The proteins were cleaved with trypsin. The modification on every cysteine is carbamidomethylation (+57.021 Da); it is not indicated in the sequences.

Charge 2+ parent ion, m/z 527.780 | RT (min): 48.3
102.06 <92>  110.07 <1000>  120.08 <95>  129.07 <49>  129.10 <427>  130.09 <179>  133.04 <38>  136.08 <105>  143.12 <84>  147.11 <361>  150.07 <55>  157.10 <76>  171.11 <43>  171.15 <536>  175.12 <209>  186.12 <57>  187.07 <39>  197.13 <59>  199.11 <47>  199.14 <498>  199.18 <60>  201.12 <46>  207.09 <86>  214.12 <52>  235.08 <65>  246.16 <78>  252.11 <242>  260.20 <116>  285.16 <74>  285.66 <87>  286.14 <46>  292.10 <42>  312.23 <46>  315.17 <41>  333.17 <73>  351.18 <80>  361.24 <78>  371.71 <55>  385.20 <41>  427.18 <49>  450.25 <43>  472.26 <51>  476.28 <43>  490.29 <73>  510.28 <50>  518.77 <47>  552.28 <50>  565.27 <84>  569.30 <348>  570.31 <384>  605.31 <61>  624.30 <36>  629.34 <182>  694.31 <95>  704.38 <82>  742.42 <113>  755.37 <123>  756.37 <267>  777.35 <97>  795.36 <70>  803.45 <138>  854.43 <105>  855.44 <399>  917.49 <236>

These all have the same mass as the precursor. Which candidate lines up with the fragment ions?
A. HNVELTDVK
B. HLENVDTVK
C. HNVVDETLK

Option: C; peptide: HNVVDETLK. Totals of matched b and y ions: 6 for A, 2 for B and 14 for C.

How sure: 99%
Annotated peaks: 102.06 immonium E; 110.07 immonium H; 129.10 y1-18; 130.09 y1-17; 147.11 y1; 235.08 b2-17; 252.11 b2; 260.20 y2; 333.17 b3-18; 351.18 b3; 361.24 y3; 450.25 b4; 490.29 y4; 518.77 parent-18^2; 565.27 b5; 605.31 y5; 694.31 b6; 704.38 y6; 777.35 b7-18; 795.36 b7; 803.45 y7; 917.49 y8